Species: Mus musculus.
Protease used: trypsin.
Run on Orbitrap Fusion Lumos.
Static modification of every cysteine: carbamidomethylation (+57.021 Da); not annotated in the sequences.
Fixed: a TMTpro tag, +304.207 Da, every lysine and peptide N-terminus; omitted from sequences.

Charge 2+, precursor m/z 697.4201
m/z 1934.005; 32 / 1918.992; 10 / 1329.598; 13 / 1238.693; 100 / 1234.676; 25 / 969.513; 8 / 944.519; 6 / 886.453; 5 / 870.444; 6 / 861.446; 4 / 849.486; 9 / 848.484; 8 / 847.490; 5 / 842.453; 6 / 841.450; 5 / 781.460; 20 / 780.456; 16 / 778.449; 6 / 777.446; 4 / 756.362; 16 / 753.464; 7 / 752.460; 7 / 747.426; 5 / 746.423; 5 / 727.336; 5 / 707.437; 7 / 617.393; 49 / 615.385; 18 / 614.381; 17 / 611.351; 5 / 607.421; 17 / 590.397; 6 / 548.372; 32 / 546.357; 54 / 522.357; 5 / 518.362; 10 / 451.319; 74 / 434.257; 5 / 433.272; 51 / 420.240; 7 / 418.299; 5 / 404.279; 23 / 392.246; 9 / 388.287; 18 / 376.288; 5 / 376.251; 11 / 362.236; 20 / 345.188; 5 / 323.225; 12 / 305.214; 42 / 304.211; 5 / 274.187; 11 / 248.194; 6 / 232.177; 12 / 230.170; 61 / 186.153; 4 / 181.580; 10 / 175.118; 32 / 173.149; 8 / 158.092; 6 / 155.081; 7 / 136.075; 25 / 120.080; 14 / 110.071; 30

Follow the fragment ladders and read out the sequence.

Precursor m/z 697.4201 at 2+ works out to 1392.826 Da neutral mass.

y ladder from the C-terminus, baseline water + proton = 19.018:
y1 451.319: +432.301 = K(+304.21)
y2 614.381: +163.062 = Y
y3 777.446: +163.065 = Y
y4 848.484: +71.038 = A
Beyond the last y ion, up to the whole peptide (MH+): 545.35 = a gap, perhaps L/I + Q, after taking off the terminal +304.21

Here is the b series, read from the N-terminus and starting from a proton (1.007):
b1 362.236: +361.229 = G with the terminal +304.21
b2 433.272: +71.036 = A
b3 546.357: +113.085 = L/I
b4 617.393: +71.036 = A
b5 780.456: +163.063 = Y
(MH+ - H2O) less the final b ion: 595.37 = a gap, perhaps K(+304.21) + Y

The assignment is GALAYYK, and calculation gives its mass as 1392.826 Da. Note that the steps do not separate L from I.

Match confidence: secure
Assigned peaks: 136.08 [imm(Y)]; 305.21 [intact tag]; 362.24 [b1+]; 433.27 [b2+]; 451.32 [y1+]; 518.36 [a3+]; 546.36 [b3+]; 614.38 [y2+]; 617.39 [b4+]; 752.46 [a5+]; 777.45 [y3+]; 780.46 [b5+]; 848.48 [y4+]